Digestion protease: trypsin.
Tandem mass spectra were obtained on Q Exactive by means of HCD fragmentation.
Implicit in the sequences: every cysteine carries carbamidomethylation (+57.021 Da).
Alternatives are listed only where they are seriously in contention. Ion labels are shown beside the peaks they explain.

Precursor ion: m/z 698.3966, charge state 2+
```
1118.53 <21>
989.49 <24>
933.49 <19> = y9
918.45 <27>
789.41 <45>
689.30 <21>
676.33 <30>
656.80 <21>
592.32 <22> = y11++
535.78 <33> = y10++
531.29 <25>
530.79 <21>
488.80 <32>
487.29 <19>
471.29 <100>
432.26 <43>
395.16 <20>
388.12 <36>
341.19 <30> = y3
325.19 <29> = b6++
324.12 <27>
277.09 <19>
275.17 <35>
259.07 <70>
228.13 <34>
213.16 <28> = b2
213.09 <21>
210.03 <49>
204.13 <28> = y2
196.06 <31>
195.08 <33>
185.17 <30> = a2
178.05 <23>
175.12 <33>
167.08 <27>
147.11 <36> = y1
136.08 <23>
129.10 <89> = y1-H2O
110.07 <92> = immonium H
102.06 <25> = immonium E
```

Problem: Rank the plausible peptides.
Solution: VILHGEHAVVHGK
How sure: confident, 99%

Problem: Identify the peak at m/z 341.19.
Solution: m/z 341.19, ion y3, the last 3 residues (HGK), charge 1+.

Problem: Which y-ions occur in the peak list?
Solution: y1, y2, y3, y9, y10 and y11.

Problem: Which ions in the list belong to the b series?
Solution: b2 and b6.